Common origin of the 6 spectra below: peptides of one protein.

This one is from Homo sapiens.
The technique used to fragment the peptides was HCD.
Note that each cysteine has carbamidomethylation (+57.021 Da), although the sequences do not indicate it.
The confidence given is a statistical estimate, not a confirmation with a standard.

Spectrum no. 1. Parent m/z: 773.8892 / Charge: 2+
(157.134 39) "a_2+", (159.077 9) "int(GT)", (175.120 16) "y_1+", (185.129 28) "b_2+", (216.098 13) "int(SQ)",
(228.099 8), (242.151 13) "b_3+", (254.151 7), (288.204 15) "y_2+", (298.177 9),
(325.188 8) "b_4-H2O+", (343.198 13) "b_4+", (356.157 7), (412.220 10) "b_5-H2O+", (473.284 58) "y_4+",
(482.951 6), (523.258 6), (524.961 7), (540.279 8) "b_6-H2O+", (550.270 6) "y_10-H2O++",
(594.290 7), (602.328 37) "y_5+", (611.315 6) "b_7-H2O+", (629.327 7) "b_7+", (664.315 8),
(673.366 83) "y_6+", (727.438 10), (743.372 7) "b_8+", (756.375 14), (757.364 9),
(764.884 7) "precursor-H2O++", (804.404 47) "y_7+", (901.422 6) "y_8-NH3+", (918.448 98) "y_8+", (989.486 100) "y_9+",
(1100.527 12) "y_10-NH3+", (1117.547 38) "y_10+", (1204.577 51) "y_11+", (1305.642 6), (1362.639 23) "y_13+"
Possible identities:
1) ALGTSQANMAEGQLR (prob. 0.99)

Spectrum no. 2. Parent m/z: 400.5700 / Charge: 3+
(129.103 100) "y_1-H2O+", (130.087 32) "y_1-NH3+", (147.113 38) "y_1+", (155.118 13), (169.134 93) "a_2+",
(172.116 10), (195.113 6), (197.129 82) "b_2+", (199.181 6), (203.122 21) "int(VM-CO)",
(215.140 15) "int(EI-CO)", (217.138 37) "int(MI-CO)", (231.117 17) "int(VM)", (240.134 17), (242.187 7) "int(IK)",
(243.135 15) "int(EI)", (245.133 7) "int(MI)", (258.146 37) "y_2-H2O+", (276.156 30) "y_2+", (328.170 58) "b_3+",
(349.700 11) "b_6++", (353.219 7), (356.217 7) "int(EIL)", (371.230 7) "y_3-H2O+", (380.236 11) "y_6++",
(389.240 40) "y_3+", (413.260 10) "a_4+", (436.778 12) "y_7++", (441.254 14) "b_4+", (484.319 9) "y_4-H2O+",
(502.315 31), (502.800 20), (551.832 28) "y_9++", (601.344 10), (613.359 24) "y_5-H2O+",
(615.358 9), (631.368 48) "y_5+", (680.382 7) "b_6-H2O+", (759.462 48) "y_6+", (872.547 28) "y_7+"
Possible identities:
1) PVMIKEILEK (prob. 0.90)

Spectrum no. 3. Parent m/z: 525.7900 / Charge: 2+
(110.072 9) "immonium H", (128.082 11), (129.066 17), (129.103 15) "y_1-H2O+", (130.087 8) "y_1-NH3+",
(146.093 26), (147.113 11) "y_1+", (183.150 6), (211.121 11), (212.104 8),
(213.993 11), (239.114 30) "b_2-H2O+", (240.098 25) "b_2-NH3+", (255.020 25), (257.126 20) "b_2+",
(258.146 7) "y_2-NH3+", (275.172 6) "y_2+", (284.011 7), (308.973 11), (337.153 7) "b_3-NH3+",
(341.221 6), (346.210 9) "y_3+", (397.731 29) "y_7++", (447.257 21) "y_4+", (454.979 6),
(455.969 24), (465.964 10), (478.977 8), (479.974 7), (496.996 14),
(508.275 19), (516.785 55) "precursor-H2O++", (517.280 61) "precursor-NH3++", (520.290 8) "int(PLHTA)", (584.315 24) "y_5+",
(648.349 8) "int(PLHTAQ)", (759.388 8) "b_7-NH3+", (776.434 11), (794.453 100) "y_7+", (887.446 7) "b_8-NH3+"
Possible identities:
1) QQPLHTAQK (prob. 0.99)

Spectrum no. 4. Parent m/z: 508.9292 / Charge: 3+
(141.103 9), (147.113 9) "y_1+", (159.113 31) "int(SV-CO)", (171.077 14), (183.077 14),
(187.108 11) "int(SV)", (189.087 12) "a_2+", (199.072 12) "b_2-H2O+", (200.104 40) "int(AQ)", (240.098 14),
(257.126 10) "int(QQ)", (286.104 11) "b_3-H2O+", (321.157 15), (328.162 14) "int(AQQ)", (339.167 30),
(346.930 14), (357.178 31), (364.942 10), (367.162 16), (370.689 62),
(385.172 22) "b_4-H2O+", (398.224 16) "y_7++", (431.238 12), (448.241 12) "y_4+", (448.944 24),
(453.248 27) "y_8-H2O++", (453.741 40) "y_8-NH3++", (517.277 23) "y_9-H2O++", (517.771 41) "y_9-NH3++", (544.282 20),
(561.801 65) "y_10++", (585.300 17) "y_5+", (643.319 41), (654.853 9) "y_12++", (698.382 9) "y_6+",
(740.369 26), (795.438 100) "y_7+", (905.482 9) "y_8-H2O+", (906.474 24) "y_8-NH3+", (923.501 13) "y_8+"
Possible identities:
1) ESSVAQQPLHTAQ[Deamidated]K (prob. 0.99)

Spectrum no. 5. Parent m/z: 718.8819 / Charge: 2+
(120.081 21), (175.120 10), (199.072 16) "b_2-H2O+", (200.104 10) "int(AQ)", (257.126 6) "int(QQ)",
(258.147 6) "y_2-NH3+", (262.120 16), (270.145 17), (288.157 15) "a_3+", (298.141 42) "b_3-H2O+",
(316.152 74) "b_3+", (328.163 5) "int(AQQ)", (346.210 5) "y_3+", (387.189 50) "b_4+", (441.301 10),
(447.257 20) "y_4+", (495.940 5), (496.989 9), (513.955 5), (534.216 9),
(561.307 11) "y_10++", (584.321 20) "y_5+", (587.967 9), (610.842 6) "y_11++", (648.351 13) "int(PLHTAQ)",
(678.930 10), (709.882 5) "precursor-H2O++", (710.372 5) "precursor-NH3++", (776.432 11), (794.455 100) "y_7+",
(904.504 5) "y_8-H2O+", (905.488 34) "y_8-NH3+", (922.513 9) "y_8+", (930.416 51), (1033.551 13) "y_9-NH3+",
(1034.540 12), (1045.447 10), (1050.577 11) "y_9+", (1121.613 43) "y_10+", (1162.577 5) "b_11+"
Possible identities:
1) [Acetyl]-SSVAQQPLHTAQK (prob. 0.99)

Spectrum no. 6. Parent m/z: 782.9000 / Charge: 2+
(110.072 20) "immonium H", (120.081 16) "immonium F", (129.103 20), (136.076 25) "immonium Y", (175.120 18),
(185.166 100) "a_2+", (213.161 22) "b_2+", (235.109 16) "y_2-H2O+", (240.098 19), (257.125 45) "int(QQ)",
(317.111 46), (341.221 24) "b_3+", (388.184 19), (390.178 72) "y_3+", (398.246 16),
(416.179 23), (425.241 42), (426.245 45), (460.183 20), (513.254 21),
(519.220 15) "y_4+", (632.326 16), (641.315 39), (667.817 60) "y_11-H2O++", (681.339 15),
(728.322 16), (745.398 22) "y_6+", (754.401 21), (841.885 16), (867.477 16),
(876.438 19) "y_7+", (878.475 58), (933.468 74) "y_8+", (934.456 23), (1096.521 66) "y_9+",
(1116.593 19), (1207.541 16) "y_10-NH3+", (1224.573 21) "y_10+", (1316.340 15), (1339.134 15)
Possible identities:
1) LVQQYGMLLEHSF (prob. 0.99)

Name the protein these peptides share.
Glutamyl-tRNA(Gln) amidotransferase subunit B, mitochondrial (GATB, O75879).

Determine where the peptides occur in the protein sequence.
ESSVAQQPLHTAQK (42-55), SSVAQQPLHTAQK (43-55), QQPLHTAQK (47-55), ALGTSQANMAEGQLR (245-259), LVQQYGMLLEHSF (384-396), PVMIKEILEK (544-553).

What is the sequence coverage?
They cover 52 of 557 residues (9%).